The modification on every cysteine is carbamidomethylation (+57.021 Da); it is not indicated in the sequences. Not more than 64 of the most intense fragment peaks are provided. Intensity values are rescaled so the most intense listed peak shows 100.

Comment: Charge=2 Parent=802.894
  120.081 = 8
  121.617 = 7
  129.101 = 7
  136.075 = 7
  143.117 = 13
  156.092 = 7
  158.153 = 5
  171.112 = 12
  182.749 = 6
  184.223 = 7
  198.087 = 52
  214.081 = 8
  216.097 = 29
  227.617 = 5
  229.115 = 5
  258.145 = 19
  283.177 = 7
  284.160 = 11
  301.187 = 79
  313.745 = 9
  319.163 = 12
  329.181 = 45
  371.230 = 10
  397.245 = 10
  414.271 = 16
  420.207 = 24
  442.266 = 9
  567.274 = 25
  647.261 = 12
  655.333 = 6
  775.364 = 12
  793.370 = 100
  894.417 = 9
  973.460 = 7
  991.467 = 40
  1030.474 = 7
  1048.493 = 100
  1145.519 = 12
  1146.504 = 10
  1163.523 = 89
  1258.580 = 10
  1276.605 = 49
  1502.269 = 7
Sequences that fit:
- ASGLLDGPTPEFTGDK (confidence 0.99)
Modified residues: none | Elemental formula: C70H109N17O26 | Backbone bonds with an ion: 10 of 15 | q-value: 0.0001 | From protein: 6-phosphogluconate dehydrogenase, decarboxylating (ASPBRDRAFT_70964, A0A1L9V0W5) | Observed mass: 1603.773 Da
Identified fragments:
y3 319.163
y4 420.207
y5 567.274
y7 793.370
y8 894.417
y9 991.467
y10 1048.493
y11 1163.523
y12 1276.605
b3 216.097
b4 329.181
b5 442.266
y1-18 129.101
y7-18 775.364
y9-18 973.460
y10-18 1030.474
y11-18 1145.519
y11-17 1146.504
y12-18 1258.580
b3-18 198.087
a4 301.187
a5 414.271
GL-28 internal 143.117
GL internal 171.112
SGL internal 258.145
SGLL internal 371.230
PEFTGD internal 647.261
F immonium 120.081

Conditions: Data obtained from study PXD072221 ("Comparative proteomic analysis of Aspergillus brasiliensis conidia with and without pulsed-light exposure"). Taxon: Aspergillus brasiliensis CBS 101740. Experimental condition: strain: CBS 101740; material: conidia; treatment: pulsed light; dose: 1.24 J/cm2. Peptides were generated by digestion with trypsin. Acquisition instrument: Q Exactive HF.